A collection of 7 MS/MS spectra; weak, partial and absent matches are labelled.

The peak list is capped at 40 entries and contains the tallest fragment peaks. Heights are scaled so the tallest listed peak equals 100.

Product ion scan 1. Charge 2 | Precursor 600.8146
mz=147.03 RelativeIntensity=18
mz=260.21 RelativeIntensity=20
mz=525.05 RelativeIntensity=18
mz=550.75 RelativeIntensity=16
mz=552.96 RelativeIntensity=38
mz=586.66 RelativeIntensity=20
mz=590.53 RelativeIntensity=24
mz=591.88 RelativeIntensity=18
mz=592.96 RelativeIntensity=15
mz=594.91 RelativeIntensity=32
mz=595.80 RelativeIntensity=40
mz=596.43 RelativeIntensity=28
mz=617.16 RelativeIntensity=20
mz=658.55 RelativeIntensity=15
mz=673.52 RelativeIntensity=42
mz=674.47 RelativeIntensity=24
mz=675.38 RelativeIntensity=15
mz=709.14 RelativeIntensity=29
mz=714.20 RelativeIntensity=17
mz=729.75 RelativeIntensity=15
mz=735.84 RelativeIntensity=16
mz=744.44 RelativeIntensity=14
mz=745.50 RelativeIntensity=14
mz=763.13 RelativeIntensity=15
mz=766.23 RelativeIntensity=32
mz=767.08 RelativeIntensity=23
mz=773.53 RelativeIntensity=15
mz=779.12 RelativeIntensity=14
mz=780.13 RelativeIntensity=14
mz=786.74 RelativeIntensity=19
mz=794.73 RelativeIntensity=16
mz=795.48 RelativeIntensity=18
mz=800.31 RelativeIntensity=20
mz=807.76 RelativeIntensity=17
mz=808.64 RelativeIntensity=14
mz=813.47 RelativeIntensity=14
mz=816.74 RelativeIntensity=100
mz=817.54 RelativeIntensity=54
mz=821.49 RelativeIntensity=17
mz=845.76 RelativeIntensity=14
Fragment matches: 147.03: y1 +Q, 260.21: y2 +L, 714.20: b6, 813.47: b7 +V, 795.48: b7-H2O, 591.88: precursor-H2O^2
Putative peptide: NLQEQTVQLQ
Probability: 0.65
Alternatives: none close

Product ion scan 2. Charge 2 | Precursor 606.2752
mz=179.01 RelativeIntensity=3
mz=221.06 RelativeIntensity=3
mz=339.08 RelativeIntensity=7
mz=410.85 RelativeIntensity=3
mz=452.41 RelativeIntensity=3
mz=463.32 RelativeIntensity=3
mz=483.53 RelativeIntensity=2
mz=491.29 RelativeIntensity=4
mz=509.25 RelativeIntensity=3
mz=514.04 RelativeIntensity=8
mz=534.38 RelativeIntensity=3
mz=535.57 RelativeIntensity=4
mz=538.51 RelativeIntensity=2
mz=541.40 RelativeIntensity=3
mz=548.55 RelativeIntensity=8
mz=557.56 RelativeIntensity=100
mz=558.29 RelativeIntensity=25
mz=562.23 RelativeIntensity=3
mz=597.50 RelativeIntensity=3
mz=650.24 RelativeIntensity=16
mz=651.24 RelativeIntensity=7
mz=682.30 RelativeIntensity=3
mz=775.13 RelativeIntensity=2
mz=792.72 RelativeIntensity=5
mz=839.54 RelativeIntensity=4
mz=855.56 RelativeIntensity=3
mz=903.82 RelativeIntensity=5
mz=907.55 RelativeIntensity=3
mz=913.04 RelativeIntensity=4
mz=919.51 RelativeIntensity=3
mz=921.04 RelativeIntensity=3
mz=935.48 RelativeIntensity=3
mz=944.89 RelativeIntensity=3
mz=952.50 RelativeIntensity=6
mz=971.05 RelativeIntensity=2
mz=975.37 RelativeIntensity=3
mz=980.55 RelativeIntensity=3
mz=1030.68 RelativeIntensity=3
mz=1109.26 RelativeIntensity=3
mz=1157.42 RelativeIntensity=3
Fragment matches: 179.01: y1 +C[+57.0215], 339.08: y2 +C[+57.0215], 650.24: y5 +PTL, 919.51: y8 +VGL, 562.23: b5, 855.56: b8-H2O, 651.24: y5 iso1
Putative peptide: YEVGLPTLC[+57.0215]C[+57.0215]
Probability: 0.85
Alternatives: none close
Mods: carbamidomethylation on C9 and carbamidomethylation on C10; Calculated mass: 1210.5362 Da; Precursor mass error: -0.3 ppm; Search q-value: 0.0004; Protein's organism: Homo sapiens

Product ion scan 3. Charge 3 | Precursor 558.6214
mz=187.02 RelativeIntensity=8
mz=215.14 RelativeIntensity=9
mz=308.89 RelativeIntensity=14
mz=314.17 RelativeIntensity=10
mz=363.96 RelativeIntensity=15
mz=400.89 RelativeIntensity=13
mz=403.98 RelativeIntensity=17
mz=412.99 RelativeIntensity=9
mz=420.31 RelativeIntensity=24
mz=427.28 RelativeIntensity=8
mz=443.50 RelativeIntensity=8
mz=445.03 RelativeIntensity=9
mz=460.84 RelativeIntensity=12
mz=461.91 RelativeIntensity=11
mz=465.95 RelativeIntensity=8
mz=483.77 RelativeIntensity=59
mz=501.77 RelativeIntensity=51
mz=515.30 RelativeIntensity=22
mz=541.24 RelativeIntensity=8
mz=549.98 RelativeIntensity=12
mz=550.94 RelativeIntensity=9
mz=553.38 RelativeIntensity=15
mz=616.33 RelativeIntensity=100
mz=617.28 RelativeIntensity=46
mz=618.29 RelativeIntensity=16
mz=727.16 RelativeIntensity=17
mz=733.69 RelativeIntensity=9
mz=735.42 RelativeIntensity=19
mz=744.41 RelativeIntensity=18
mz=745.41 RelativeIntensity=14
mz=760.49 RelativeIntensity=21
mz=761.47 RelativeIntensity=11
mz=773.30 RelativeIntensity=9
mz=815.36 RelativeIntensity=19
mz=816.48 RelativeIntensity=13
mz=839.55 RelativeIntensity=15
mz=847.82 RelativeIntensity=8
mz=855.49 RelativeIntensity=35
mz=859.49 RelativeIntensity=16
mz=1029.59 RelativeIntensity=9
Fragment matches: 616.33: y5, 308.89: y5^2, 744.41: y6 +Q, 815.36: y7 +A, 1029.59: y9 +DV, 515.30: y9^2, 215.14: b2 +VD, 314.17: b3 +V, 427.28: b4 +I, 760.49: b7 +FAD, 859.49: b8 +V, 465.95: b9^2 +A, 187.02: a2, 617.28: y5 iso1, 761.47: b7 iso1
Putative peptide: VDVIFADVAQPDQTR
Probability: 0.99
Alternatives: none close
Mods: none; Calculated mass: 1672.8420 Da; Precursor mass error: +0.2 ppm; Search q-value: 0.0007; Protein's organism: Homo sapiens

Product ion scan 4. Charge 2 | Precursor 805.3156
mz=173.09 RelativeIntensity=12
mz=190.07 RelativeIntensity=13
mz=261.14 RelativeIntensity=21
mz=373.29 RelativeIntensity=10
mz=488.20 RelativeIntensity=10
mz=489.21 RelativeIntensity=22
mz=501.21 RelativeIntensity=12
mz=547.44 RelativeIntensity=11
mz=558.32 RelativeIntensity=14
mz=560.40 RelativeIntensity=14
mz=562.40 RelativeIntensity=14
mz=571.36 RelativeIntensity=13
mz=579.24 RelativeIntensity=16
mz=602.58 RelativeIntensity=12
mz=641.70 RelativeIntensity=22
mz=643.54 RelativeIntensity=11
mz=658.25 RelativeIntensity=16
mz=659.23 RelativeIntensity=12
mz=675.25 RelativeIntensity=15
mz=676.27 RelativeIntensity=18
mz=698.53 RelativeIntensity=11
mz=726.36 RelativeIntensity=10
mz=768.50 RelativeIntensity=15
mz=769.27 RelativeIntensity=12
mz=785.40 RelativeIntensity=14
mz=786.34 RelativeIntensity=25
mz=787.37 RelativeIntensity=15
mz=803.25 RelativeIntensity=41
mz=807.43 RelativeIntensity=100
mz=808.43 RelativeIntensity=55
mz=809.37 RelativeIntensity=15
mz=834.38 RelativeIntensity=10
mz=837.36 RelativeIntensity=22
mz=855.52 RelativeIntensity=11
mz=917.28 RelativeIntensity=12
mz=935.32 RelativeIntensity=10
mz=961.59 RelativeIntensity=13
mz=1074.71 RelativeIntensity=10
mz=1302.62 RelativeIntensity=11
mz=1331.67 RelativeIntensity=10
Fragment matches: 579.24: y5, 807.43: y7 +PM, 935.32: y8 +Q, 560.40: b5, 675.25: b6 +D, 803.25: b7 +Q, 1331.67: b12, 261.14: y2-H2O, 658.25: b6-NH3, 785.40: b7-H2O, 786.34: b7-NH3, 787.37: b7-NH3 iso1, 808.43: y7 iso1
Putative peptide: NTSEQDQPMGGWEM
Probability: 0.90
Alternatives: none close
Mods: none; Calculated mass: 1608.6185 Da; Precursor mass error: -1.1 ppm; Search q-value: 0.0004; Protein's organism: Homo sapiens

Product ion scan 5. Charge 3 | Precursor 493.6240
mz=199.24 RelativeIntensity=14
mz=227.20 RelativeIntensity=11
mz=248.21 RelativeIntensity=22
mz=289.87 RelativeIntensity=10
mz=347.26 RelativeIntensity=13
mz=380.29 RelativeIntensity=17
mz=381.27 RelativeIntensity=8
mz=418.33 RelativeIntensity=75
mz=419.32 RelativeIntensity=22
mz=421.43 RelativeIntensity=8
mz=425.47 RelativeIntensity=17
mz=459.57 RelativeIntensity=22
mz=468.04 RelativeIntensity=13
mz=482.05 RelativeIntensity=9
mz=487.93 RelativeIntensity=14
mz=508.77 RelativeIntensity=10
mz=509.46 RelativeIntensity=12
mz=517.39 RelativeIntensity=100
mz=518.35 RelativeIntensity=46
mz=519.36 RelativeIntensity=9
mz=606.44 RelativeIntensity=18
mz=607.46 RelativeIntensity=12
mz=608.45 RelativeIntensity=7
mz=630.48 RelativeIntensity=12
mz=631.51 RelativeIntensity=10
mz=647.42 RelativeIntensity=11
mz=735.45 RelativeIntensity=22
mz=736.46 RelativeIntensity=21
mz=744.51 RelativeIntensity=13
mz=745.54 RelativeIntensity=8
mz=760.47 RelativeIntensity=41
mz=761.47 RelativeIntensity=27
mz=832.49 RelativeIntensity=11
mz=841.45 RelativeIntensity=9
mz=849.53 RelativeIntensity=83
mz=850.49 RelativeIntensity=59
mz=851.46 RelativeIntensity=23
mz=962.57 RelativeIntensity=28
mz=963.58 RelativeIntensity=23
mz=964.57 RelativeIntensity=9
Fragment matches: 248.21: y2 +TK, 347.26: y3 +V, 418.33: y4 +A, 517.39: y5 +V, 630.48: y6 +I, 744.51: y7 +N, 380.29: b3 +IEH, 606.44: b5 +II, 735.45: b6 +E, 849.53: b7 +N, 425.47: b7^2, 962.57: b8 +I, 482.05: b8^2, 832.49: b7-NH3, 487.93: precursor-H2O^3, 419.32: y4 iso1, 518.35: y5 iso1, 745.54: y7 iso1
Putative peptide: IEHIIENIVAVTK
Probability: 0.99
Alternatives: none close
Mods: none; Calculated mass: 1477.8504 Da; Precursor mass error: -0.2 ppm; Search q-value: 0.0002; Protein's organism: Homo sapiens

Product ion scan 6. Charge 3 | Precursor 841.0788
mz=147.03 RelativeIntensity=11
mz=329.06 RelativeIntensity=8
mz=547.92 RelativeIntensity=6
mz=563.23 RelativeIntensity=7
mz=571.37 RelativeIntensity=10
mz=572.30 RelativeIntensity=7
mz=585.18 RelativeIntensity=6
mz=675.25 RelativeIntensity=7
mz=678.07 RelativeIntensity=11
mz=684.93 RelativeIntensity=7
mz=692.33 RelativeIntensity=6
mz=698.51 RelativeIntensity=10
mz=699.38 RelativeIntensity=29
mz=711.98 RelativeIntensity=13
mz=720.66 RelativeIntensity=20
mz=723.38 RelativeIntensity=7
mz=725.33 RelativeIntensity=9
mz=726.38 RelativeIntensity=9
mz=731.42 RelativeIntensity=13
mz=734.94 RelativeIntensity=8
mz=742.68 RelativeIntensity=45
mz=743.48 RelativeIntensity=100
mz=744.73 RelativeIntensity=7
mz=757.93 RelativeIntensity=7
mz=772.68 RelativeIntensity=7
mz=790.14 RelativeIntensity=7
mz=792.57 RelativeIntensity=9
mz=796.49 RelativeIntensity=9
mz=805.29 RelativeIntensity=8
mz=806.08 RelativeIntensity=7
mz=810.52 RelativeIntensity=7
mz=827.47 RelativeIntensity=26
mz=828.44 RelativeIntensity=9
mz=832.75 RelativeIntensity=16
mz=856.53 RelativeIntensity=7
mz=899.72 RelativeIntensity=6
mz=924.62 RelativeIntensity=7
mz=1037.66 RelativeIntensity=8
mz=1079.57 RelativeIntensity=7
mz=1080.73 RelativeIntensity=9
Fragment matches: 147.03: y1 +Q, 571.37: b5, 699.38: b6 +Q, 827.47: b7 +Q, 924.62: b8 +P, 742.68: b13^2, 692.33: y6-NH3, 810.52: b7-NH3, 828.44: b7 iso1
Putative peptide: VTELQQQPLC[+57.0215]TSVNTIYDNAVQ
Probability: 0.90
Alternatives: none close
Mods: carbamidomethylation on C10; Calculated mass: 2520.2166 Da; Precursor mass error: -0.8 ppm; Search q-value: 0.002; Protein's organism: Homo sapiens

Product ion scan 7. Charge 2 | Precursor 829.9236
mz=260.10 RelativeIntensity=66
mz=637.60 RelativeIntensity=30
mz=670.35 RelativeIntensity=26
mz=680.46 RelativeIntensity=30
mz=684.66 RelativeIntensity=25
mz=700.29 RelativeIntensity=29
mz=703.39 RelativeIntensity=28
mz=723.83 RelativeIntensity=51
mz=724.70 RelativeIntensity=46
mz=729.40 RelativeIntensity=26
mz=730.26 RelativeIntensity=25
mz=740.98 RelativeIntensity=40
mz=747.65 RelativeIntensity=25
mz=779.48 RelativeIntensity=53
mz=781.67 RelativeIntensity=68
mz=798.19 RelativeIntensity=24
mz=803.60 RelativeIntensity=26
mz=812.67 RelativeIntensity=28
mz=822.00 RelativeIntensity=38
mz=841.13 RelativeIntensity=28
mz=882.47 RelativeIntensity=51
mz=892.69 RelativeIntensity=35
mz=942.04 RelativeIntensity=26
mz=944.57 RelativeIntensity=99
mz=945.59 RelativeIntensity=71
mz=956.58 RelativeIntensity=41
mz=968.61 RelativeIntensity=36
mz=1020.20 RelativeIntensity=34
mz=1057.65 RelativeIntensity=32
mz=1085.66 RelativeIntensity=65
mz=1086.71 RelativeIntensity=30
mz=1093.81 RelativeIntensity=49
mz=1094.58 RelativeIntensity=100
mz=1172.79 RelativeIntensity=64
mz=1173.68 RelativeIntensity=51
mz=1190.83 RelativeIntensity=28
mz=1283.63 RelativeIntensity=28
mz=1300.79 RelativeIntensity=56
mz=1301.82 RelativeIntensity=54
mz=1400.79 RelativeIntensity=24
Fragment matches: 944.57: y8, 1057.65: y9 +I, 1172.79: y10 +D, 1300.79: y11 +Q, 700.29: y12^2 +V, 1085.66: b9, 1283.63: y11-NH3, 260.10: b2 or y2, 945.59: y8 iso1, 1086.71: b9 iso1, 1173.68: y10 iso1, 1301.82: y11 iso1
Putative peptide: MQVQDILEQNEALK
Probability: 0.80
Alternatives: none close

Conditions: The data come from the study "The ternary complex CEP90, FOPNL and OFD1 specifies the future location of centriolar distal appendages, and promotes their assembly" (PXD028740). The material is from Homo sapiens. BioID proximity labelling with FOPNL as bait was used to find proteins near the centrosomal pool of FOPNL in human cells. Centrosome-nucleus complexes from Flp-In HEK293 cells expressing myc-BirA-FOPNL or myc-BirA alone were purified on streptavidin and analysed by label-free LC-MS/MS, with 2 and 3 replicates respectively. Proteins were cut into peptides with trypsin. Precursors were fragmented using CID; instrument: Orbitrap Fusion. Low-resolution MS/MS; allow 0.5 m/z on fragment masses.